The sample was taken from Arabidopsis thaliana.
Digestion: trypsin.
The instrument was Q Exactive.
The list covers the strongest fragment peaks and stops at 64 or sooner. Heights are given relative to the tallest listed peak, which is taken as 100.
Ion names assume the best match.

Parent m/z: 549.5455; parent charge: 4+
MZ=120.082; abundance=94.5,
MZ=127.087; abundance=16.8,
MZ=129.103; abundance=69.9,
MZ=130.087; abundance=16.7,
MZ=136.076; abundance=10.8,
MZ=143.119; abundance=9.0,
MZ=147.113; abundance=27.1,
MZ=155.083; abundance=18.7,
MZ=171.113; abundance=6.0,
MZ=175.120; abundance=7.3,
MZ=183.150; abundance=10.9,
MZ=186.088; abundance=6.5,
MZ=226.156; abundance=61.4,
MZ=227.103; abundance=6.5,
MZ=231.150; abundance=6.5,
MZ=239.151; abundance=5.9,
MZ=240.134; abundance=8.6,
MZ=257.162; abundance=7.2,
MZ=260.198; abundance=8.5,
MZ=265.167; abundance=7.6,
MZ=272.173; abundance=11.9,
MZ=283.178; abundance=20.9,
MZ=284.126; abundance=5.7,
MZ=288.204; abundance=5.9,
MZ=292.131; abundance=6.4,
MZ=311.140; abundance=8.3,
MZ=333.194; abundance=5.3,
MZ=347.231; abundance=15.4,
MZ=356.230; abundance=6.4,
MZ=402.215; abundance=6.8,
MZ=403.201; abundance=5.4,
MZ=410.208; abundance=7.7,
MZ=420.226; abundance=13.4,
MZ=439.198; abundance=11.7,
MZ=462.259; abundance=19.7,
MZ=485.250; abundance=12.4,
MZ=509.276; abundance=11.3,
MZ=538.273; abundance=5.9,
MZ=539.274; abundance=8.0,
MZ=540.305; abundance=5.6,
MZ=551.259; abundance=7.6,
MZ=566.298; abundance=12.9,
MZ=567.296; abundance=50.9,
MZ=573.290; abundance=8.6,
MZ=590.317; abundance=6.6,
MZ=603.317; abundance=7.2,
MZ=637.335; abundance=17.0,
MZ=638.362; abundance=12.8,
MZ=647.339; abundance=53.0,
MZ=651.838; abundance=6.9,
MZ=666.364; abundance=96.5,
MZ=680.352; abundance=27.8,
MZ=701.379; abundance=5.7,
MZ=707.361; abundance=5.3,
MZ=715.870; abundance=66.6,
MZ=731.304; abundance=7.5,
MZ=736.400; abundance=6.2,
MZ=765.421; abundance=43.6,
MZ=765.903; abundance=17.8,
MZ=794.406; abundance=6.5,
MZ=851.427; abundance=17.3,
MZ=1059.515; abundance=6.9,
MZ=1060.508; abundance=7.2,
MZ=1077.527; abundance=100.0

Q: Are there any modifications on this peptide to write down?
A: No modification to report.

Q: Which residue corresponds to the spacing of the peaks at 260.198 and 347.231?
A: With a residue mass of 87.032, serine (S) matches the gap of 87.033.

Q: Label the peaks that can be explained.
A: y1 +K (147.113) | y2 +L (260.198) | y3 +S (347.231) | y4 +D (462.259) | y5 +Q (590.317) | y6 +G (647.339) | y7 +F (794.406) | y8 +G (851.427) | y10 +PE (1077.527) | y11^2 +K (603.317) | y12^2 +P (651.838) | y13^2 +G (680.352) | y14^2 +A (715.870) | b2 +KQ (257.162) | b3 +Y (420.226) | b4 +F (567.296) | b5 +V (666.364) | b13^2 (701.379) | y1-H2O (129.103) | y1-NH3 (130.087) | y5-NH3 (573.290) | y10-H2O (1059.515) | y10-NH3 (1060.508) | y14-NH3^2 (707.361) | b2-H2O (239.151) | b2-NH3 (240.134) | b3-H2O (402.215) | b3-NH3 (403.201) | internal-GP-CO (127.087) | internal-VA-CO (143.119) | internal-GP (155.083) | internal-VA (171.113) | internal-GQ (186.088) | internal-PK (226.156) | internal-PE (227.103) | internal-GPK (283.178) | internal-PEG (284.126) | internal-QY (292.131) | internal-YF (311.140) | internal-YFV (410.208) | internal-QYF (439.198) | internal-YFVV (509.276) | imm F (120.082) | imm Y (136.076)

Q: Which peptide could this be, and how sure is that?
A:
1. KQYFVVAGPKPEGFGQDSLK (prob. 0.99)

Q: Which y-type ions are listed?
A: y1, y2, y3, y4, y5, y6, y7, y8, y10, y11, y12, y13 and y14.

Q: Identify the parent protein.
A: Kunitz trypsin inhibitor 4 (KTI4, Q8RXD5), residues 128 to 147; it is shared, with other genes numbering 4.

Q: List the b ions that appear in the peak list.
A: b2, b3, b4, b5 and b13.